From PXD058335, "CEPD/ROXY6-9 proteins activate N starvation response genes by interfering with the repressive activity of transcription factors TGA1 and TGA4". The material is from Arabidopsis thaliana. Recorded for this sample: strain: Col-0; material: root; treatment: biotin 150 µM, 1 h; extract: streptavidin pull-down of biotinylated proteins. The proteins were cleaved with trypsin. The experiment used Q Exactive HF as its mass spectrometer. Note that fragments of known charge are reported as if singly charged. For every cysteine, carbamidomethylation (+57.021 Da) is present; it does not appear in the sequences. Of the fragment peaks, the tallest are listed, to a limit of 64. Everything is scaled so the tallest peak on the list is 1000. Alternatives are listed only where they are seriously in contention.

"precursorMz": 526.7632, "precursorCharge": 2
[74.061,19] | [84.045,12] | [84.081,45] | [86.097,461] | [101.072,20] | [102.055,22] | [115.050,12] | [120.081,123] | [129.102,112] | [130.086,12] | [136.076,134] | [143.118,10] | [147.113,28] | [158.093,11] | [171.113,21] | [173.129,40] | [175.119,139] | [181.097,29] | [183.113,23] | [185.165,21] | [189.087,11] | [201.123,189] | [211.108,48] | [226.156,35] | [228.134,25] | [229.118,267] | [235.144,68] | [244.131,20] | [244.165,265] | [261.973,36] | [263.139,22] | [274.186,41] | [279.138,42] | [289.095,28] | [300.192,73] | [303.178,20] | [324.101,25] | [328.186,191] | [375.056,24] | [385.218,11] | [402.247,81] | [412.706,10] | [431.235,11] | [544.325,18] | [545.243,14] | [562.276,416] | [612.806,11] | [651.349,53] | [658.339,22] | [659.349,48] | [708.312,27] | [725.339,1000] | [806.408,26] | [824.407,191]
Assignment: (fo)-SIVYCQVR
Confidence: 0.75
Competing matches: S(fo)IVYCQVR (0.10)
Positional isomers that this scan does not fully resolve.
Neutral mass: 1051.512 Da
Marked peaks (best match):
[74.061,19] unassigned | [84.045,12] imm Q-NH3 | [84.081,45] unassigned | [86.097,461] imm L/I | [101.072,20] imm Q | [102.055,22] unassigned | [115.050,12] unassigned | [120.081,123] unassigned | [129.102,112] unassigned | [130.086,12] unassigned | [136.076,134] imm Y | [143.118,10] unassigned | [147.113,28] unassigned | [158.093,11] y1-NH3 | [171.113,21] unassigned | [173.129,40] unassigned | [175.119,139] y1 | [181.097,29] unassigned | [183.113,23] unassigned | [185.165,21] unassigned | [189.087,11] unassigned | [201.123,189] a2 | [211.108,48] b2-H2O | [226.156,35] unassigned | [228.134,25] QV internal | [229.118,267] b2 | [235.144,68] VY-CO internal | [244.131,20] unassigned | [244.165,265] unassigned | [261.973,36] unassigned | [263.139,22] VY internal | [274.186,41] y2 | [279.138,42] unassigned | [289.095,28] CQ internal | [300.192,73] a3 | [303.178,20] unassigned | [324.101,25] YC internal | [328.186,191] b3 | [375.056,24] unassigned | [385.218,11] y3-NH3 | [402.247,81] y3 | [412.706,10] y6++ | [431.235,11] unassigned | [544.325,18] unassigned | [545.243,14] unassigned | [562.276,416] y4 | [612.806,11] unassigned | [651.349,53] unassigned | [658.339,22] unassigned | [659.349,48] unassigned | [708.312,27] y5-NH3 | [725.339,1000] y5 | [806.408,26] unassigned | [824.407,191] y6